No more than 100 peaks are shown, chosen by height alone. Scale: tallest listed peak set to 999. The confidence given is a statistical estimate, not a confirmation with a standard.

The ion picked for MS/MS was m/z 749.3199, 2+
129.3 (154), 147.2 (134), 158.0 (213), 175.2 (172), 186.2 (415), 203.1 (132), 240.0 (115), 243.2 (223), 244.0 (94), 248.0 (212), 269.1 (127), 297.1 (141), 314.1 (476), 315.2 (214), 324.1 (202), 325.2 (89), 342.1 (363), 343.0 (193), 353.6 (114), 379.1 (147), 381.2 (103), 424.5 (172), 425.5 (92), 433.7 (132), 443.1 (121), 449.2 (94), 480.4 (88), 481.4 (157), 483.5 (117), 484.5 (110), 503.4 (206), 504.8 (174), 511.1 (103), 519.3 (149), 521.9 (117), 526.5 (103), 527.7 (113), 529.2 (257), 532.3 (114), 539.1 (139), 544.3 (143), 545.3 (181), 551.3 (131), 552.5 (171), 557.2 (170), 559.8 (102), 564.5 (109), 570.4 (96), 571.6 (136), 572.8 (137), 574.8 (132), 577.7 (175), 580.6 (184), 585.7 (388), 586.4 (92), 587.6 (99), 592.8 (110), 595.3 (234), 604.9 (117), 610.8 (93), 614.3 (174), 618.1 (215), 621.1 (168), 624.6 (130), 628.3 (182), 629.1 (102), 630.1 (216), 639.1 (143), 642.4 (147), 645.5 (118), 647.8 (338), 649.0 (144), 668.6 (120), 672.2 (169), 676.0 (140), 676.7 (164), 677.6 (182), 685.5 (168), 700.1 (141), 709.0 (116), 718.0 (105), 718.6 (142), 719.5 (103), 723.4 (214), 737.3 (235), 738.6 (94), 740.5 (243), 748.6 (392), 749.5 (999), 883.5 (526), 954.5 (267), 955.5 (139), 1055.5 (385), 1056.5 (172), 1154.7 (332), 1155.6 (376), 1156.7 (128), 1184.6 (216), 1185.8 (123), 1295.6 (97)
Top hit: [Carbamidomethyl]-AGQETAC[Carbamidomethyl]QDTMTK
Match confidence: 0.85
Other possibilities: something unlisted, 0.15
PTMs: carbamidomethylation on the N-terminus and carbamidomethylation on C7 | Elemental formula: C57H96N18O25S2 | Theoretical neutral mass: 1496.6235 Da | Error: +1.1 ppm | Share of listed intensity explained: 23% | Bond coverage: 10 of 12 | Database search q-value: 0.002 | Order not shown by the fragments: T10-T12
Peak assignments:
| m/z | ion |
|---|---|
| 147.2 | y1 +K |
| 480.4 | y4 +TMT |
| 595.3 | y5 +D |
| 723.4 | y6 +Q |
| 883.5 | y7 +C[Carbamidomethyl] |
| 954.5 | y8 +A |
| 1055.5 | y9 +T |
| 1184.6 | y10 +E |
| 592.8 | y10²⁺ |
| 685.5 | y12²⁺ +GQ |
| 186.2 | b2 +[Carbamidomethyl]-AG |
| 314.1 | b3 +Q |
| 544.3 | b5 +ET |
| 1295.6 | y11-NH3 |
| 297.1 | b3-NH3 |
| 740.5 | prec-H2O²⁺ |
| 955.5 | y8 M+1 |
| 1056.5 | y9 M+1 |

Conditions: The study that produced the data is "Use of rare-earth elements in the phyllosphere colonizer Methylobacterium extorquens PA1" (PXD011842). Sample species: Methylorubrum extorquens PA1. Conditions of this sample: strain: PA1; material: bacterial cells. The digesting enzyme was trypsin. Instrument: Orbitrap Fusion (fragmentation by HCD). Fragment tolerance: 0.5 m/z.